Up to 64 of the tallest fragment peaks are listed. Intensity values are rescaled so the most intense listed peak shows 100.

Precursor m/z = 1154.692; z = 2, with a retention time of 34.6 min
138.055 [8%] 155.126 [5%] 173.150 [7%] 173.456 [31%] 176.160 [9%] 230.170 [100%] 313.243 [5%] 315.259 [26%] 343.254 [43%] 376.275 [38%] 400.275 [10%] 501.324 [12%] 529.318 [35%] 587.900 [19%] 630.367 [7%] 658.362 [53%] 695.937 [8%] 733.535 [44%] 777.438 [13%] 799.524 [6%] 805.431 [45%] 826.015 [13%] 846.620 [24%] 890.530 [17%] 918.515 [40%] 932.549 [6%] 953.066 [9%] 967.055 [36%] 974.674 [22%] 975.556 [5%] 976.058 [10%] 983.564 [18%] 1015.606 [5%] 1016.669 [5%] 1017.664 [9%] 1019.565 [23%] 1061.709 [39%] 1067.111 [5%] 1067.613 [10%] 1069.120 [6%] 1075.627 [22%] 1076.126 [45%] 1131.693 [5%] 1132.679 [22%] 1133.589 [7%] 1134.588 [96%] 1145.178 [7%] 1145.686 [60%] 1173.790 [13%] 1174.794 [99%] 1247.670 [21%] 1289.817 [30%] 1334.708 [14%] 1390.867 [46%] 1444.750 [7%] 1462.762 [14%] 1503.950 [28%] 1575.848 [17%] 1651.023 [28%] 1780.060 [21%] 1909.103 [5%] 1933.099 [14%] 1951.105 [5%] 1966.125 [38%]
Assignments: 376.28 y1, 733.54 y2, 846.62 y3, 974.67 y4, 1061.71 y5, 1174.79 y6, 1289.82 y7, 1390.87 y8, 695.94 y8²⁺, 1503.95 y9, 1651.02 y10, 826.02 y10²⁺, 1780.06 y11, 890.53 y11²⁺, 1909.10 y12, 1966.13 y13, 983.56 y13²⁺, 343.25 b1, 400.28 b2, 529.32 b3, 658.36 b4, 805.43 b5, 918.52 b6, 1019.57 b7, 1134.59 b8, 1247.67 b9, 1334.71 b10, 1462.76 b11, 1575.85 b12, 1933.10 b13, 967.06 b13²⁺, 1444.75 b11-H2O, 315.26 a1, 501.32 a3, 630.37 a4, 777.44 a5, 1145.69 prec-H2O²⁺, 230.17 cleaved tag
Sequence: (tmt)-IGEEFLTDLSQLK(tmt)K(tmt)
Confidence in the match: 99%
PTMs: a TMT 6/10/11-plex tag on the N-terminus, a TMT 6/10/11-plex tag on K13 and a TMT 6/10/11-plex tag on K14; Chemical formula: C97[13C]12H181N20[15N]3O30; Calculated monoisotopic mass: 2307.3658 Da; Share of listed intensity explained: 81%; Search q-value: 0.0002; Order taken from the database: none

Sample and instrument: Sampled organism(s): Homo sapiens. The protease here was trypsin. Instrument used: Orbitrap Fusion. Fragmentation used: HCD.